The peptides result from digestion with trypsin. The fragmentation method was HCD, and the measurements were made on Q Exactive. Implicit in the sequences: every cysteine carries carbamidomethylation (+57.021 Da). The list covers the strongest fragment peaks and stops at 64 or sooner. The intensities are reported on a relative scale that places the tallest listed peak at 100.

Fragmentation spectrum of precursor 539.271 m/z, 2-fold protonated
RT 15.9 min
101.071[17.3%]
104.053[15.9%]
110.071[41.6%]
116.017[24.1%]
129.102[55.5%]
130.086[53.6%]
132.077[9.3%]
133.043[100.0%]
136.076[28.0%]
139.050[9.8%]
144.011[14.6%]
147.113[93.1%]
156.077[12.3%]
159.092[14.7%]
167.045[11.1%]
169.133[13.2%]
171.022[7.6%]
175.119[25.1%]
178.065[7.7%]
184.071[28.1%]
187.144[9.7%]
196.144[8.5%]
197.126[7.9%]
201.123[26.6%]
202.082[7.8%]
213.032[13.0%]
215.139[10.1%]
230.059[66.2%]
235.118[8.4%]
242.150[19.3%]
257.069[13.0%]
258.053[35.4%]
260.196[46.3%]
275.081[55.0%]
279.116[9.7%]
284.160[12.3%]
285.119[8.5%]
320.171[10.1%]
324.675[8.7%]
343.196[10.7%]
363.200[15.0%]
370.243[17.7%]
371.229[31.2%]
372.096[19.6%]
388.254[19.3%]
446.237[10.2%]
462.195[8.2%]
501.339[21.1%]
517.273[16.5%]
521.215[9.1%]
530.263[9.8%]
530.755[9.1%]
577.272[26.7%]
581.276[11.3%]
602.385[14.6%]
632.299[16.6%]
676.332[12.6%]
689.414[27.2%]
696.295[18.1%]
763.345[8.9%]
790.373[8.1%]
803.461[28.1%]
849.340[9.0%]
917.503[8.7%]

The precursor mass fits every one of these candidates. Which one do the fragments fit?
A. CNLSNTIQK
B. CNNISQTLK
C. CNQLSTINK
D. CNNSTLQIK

CNNSTLQIK (D). In terms of matched b and y ions, the counts are 5 for A, 6 for B, 4 for C and 9 for D.

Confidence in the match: 0.99
Fragment assignments: 133.04 a1, 147.11 y1, 129.10 y1-H2O, 275.08 b2, 130.09 y1-NH3, 260.20 y2, 258.05 b2-NH3, 371.23 y3-NH3, 184.07 NS-H2O internal, 803.46 y7, 689.41 y6, 501.34 y4, 372.10 b3-NH3, 388.25 y3, 242.15 LQ internal, 370.24 y3-H2O, 101.07 imm Q, 602.39 y5, 257.07 b2-H2O, 343.20 TLQ internal, 215.14 TL internal, 530.26 precursor-H2O²⁺, 187.14 TL-CO internal, 530.76 precursor-NH3²⁺, 917.50 y8, 197.13 TL-H2O internal, 202.08 NS internal